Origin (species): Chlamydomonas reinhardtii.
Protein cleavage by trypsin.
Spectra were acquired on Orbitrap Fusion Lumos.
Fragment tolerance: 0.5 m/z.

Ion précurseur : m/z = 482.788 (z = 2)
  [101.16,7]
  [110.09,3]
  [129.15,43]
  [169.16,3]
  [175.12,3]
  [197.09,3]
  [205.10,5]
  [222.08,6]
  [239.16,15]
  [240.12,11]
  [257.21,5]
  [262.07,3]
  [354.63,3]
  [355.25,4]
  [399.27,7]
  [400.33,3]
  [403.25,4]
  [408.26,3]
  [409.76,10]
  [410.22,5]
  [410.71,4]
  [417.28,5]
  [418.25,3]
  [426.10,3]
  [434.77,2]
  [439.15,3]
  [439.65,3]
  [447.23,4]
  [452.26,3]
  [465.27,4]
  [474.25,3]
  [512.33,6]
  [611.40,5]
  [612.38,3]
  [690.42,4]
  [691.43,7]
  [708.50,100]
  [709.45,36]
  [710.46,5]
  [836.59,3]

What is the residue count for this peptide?
It contains 8 residues.

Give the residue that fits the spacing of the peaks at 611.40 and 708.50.
The match is proline (P): gap 97.10, residue mass 97.05.

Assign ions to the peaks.
y1 +R 175.12; y2 +S 262.07; y3 +H 399.27; y4 +I 512.33; y5 +V 611.40; y6 +P 708.50; y7 +Q 836.59; b2 +KQ 257.21; y6-18 690.42; y6-17 691.43; y7-18(2+) 409.76; b2-18 239.16; a1 101.16; imm H 110.09; y5+i 612.38; y6+i 709.45

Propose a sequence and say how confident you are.
KQPVIHSR (99%)

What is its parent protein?
Ribosomal protein L19 (CHLRE_02g075700v5, A8IA18), residues 53 to 60.

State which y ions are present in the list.
y1, y2, y3, y4, y5, y6 and y7.